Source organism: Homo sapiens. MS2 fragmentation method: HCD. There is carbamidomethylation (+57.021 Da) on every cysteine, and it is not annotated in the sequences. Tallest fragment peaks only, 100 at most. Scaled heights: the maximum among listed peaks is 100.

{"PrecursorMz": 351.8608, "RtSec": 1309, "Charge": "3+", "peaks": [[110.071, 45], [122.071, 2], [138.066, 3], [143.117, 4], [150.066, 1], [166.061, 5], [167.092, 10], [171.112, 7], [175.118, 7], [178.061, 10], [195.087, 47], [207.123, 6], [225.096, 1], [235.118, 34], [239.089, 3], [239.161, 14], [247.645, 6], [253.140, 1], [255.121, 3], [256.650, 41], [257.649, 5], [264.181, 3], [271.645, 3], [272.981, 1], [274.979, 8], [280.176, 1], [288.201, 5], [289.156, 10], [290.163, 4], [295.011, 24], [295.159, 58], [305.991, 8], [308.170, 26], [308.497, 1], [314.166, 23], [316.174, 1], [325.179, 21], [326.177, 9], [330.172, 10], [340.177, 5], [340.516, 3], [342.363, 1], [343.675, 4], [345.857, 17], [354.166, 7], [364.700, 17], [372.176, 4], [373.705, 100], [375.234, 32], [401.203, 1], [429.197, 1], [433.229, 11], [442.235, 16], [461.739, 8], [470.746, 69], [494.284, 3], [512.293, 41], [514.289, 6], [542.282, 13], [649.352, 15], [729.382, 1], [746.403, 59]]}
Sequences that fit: {"LGHPHHSIR": "99%"}
Modified residues: none
Precursor mass error: -2.1 ppm
Bond coverage: 8 of 8
Source protein: C-Jun-amino-terminal kinase-interacting protein 3 (MAPK8IP3, Q9UPT6)
Protein's organism: Homo sapiens
Neutral mass: 1052.561 Da
Residues whose order the peaks leave open: none
Peak annotations: 373.705 (y6++) | 470.746 (y8++) | 746.403 (y6) | 295.159 (y7+++) | 195.087 (GH internal) | 110.071 (imm. H) | 256.650 (y4++) | 512.293 (y4) | 235.118 (HP internal) | 375.234 (y3) | 308.170 (b3) | 314.166 (y8+++) | 325.179 (y5++) | 345.857 (precursor-H2O+++) | 364.700 (y6-H2O++) | 442.235 (y7++) | 649.352 (y5) | 542.282 (b5) | 433.229 (y7-H2O++) | 167.092 (GH-CO internal) | 461.739 (y8-H2O++) | 171.112 (b2) | 175.118 (y1) | 207.123 (HP-CO internal) | 514.289 (a5) | 247.645 (y4-H2O++) | 340.177 (b6++) | 288.201 (y2) | 143.117 (a2) | 290.163 (b3-H2O) | 372.176 (HPH internal) | 271.645 (b5++) | 494.284 (y4-H2O) | 429.197 (GHPH internal) | 280.176 (a3) | 729.382 (y6-NH3) | 225.096 (HS internal) | 316.174 (y5-H2O++)